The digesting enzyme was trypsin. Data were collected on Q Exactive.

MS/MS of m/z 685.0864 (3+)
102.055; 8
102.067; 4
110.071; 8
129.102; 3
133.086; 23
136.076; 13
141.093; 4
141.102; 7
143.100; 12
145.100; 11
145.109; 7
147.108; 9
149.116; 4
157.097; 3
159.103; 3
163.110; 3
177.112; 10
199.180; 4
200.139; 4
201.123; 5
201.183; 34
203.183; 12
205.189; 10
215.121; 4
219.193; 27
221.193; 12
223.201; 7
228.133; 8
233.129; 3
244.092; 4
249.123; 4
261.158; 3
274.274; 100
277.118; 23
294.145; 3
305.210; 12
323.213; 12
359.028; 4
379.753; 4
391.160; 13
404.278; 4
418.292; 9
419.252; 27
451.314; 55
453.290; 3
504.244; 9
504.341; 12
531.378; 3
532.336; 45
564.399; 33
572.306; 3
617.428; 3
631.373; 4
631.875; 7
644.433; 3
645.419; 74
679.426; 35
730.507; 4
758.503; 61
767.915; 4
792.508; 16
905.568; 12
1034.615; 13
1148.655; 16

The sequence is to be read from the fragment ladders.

Since the precursor at m/z 685.0864 has charge 3+, its neutral mass is 2052.237 Da.

y series from the C-terminal end, starting value H2O + H+ (19.018):
y1 451.314: +432.296 = K(+304.21)
y2 564.399: +113.085 = L/I
y3 679.426: +115.027 = D
y4 792.508: +113.082 = L/I
Gap from the last y ion to MH+: 1260.74 = a gap of unknown composition

b series, N-terminal residue first, counted from a proton (1.007):
b1 419.252: +418.245 = N with the terminal +304.21
b2 532.336: +113.084 = L/I
b3 645.419: +113.083 = L/I
b4 758.503: +113.084 = L/I
b5 905.568: +147.065 = F
b6 1034.615: +129.047 = E
b7 1148.655: +114.040 = N

The complement of y 792.508 lies 113.09 from b 1148.655: L/I

The matching sequence is (itraq8)-NLLIFENLIDLK(itraq8), which has a calculated mass of 2052.244 Da. The steps do not tell L from I, so the letters chosen there are not shown by the ladders.

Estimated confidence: firm, 99%
Peak labels: 102.055 is imm E, 200.139 is int(NL-CO), 228.133 is int(NL), 244.092 is int(EN), 249.123 is int(FE-CO), 261.158 is int(IF), 277.118 is int(FE), 305.210 is whole tag, 391.160 is int(FEN), 419.252 is b1+, 451.314 is y1+, 504.244 is int(IFEN), 504.341 is a2+, 532.336 is b2+, 564.399 is y2+, 617.428 is a3+, 645.419 is b3+, 679.426 is y3+, 730.507 is a4+, 758.503 is b4+, 792.508 is y4+, 905.568 is b5+, 1034.615 is b6+, 1148.655 is b7+